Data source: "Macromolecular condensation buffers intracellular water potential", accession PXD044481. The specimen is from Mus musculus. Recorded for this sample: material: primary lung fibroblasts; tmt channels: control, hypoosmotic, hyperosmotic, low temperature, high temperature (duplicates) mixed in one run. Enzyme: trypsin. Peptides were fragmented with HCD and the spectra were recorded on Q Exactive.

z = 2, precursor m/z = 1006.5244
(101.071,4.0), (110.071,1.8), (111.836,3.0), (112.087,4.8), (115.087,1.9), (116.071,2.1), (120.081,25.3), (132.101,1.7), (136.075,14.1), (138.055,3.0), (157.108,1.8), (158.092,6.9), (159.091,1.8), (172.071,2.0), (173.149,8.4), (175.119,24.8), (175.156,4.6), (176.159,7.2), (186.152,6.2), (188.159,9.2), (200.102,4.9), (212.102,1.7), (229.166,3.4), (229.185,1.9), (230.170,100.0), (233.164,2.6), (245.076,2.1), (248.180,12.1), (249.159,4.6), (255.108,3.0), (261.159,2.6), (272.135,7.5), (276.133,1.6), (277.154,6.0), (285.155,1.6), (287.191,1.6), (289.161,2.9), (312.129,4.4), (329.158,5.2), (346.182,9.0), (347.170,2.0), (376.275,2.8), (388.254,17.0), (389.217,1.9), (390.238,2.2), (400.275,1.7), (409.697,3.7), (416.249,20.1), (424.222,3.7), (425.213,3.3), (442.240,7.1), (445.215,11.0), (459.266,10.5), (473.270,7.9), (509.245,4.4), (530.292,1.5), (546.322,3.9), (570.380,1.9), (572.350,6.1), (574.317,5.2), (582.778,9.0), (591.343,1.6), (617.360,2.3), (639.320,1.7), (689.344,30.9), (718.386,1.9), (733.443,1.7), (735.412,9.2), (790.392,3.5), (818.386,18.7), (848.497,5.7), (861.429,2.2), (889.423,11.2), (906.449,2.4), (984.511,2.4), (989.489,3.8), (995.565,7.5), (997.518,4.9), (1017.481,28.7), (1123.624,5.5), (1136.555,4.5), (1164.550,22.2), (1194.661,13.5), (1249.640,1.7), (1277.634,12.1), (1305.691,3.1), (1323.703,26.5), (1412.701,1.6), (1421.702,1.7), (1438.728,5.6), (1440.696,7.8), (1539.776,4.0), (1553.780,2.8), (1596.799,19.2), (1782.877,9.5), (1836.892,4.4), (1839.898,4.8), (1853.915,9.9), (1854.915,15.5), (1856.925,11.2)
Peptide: [TMT6plex]-WGTDEAQFIYILGNR [confident]
Modified residues: a TMT 6/10/11-plex tag on the N-terminus
Chemical formula: C90[13C]4H139N22[15N]O26
Monoisotopic mass: 2011.0366 Da
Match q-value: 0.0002
Precursor neutral mass: 2011.034 Da
Marked peaks: imm. Q 101.071 | imm. R-NH3 112.087 | imm. F 120.081 | imm. Y 136.075 | y1-H2O 157.108 | y1-NH3 158.092 | imm. W 159.091 | GN internal 172.071 | y1 175.119 | AQ internal 200.102 | cleaved tag 230.170 | FI-CO internal 233.164 | DE internal 245.076 | IY-CO internal 249.159 | FI internal 261.159 | y2-NH3 272.135 | QF internal 276.133 | IY internal 277.154 | LGN internal 285.155 | y2 289.161 | y3-NH3 329.158 | y3 346.182 | AQF internal 347.170 | a1 388.254 | QFI internal 389.217 | IYI internal 390.238 | b1 416.249 | FIY internal 424.222 | y4-NH3 442.240 | y4 459.266 | b2 473.270 | a3 546.322 | y5 572.350 | b3 574.317 | b4 689.344 | y6-NH3 718.386 | y6 735.412 | y14-NH3 2+ 790.392 | b5 818.386 | y7 848.497 | a6 861.429 | b6 889.423 | a7 989.489 | y8 995.565 | parent-H2O 2+ 997.518 | b7 1017.481 | y9 1123.624 | a8 1136.555 | b8 1164.550 | y10 1194.661 | a9 1249.640 | b9 1277.634 | y11-H2O 1305.691 | y11 1323.703 | a10 1412.701 | y12-NH3 1421.702 | y12 1438.728 | b10 1440.696 | y13 1539.776 | b11 1553.780 | y14 1596.799